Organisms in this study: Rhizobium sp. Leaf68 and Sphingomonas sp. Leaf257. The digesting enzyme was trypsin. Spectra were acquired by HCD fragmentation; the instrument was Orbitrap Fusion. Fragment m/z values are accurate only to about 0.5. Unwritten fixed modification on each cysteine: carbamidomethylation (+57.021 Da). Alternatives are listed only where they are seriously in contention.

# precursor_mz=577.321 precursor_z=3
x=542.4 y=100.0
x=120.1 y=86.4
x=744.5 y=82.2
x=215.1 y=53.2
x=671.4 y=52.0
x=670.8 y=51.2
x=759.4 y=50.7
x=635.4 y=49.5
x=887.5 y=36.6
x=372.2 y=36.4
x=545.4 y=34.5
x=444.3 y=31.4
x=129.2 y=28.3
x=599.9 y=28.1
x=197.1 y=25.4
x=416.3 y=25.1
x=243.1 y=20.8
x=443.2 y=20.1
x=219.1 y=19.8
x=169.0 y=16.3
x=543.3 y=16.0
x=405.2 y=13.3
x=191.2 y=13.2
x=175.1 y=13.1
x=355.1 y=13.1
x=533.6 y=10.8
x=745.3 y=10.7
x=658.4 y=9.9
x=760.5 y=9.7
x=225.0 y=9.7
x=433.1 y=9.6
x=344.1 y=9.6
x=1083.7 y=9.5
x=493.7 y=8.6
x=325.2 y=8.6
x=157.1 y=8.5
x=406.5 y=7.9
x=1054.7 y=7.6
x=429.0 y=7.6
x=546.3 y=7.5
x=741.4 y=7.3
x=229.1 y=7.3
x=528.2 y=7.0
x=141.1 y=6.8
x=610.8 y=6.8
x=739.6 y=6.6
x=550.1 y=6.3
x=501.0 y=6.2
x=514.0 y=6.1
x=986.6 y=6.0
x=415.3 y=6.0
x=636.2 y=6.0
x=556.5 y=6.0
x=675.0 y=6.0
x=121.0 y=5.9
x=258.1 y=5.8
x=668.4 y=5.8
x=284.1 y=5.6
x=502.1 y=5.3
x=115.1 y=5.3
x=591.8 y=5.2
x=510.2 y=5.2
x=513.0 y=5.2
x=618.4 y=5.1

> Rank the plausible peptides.
ELFAADPVKTLEAVAR (0.99)

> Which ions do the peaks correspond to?
imm F = 120.1; y1-H2O = 157.1; y1 = 175.1; a2 = 215.1; b2-H2O = 225.0; y2-NH3 = 229.1; b2 = 243.1; b3-H2O = 372.2; y4 = 416.3; b4-H2O = 443.2; y8 2+ = 444.3; y9 2+ = 493.7; y10 2+ = 542.4; y5 = 545.4; y5 iso1 = 546.3; y11 2+ = 599.9; y12 2+ = 635.4; y6 = 658.4; y13 2+ = 670.8; y7-H2O = 741.4; y14 2+ = 744.5; y7 = 759.4; y7 iso1 = 760.5; y8 = 887.5; y9 = 986.6; y10 = 1083.7

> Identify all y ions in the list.
y1, y4, y5, y6, y7, y8, y9, y10, y11, y12, y13 and y14.

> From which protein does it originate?
Sugar phosphate isomerase/epimerase (N4G62_07580, A0ABU5LQ69, Sphingomonas sanguinis), residues 41 to 56.

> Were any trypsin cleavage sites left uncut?
1, on the C-terminal side of K9.